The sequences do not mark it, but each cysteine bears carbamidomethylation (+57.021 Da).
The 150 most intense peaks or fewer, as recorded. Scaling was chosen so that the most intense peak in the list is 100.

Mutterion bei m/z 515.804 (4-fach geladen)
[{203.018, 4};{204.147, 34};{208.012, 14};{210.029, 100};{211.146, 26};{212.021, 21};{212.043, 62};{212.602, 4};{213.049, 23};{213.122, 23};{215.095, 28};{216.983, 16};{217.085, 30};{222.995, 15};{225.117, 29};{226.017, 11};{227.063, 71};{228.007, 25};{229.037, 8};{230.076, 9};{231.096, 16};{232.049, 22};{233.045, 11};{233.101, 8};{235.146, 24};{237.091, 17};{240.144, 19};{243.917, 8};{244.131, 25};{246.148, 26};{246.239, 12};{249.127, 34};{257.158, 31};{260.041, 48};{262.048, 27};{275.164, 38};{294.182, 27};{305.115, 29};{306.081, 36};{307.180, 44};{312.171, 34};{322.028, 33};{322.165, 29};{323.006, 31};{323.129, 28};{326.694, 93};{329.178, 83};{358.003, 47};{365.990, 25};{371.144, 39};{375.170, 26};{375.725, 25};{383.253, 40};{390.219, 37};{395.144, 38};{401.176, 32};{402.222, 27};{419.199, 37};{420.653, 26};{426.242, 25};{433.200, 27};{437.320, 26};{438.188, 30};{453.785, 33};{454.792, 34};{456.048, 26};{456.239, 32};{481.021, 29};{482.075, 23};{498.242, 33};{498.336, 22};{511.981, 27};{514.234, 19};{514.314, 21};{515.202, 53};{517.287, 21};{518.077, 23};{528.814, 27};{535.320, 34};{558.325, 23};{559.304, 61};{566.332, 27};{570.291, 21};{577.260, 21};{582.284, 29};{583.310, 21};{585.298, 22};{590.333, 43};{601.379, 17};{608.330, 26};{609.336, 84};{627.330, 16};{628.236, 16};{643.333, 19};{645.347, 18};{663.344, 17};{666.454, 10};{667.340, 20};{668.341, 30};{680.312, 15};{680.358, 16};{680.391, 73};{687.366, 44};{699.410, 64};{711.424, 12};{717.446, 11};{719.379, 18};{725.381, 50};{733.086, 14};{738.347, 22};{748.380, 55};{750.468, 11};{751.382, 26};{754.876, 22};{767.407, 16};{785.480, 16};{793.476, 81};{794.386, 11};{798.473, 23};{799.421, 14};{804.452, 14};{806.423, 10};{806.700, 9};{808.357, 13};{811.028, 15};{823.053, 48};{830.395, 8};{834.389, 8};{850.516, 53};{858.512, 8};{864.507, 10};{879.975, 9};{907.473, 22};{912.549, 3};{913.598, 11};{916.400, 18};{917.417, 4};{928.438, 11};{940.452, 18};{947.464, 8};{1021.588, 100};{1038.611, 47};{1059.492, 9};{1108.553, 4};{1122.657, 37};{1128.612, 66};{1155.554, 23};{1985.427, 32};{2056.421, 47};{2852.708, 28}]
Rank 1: RTLTHALIDQIVNDPILK
Match probability: 90%
Close rivals: none close
Mods: none
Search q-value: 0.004
Protein match: Acyl-coenzyme A oxidase (POX1, P13711)
Species: Saccharomyces cerevisiae
Measured neutral mass: 2059.187 Da
Residues the ladder does not order: R1-A6, Q10-I11, N13-K18
Assignments: 453.785: b8++; 680.391: b6; 699.410: y6; 793.476: b7; 798.473: y7; 1021.588: b9

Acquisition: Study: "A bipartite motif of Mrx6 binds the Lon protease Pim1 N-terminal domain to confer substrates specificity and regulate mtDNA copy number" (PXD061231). The analysed material came from Saccharomyces cerevisiae. The sample: material: mitochondria. Cleaved with trypsin. Acquired on impact II. Note that fragments of known charge are reported as if singly charged.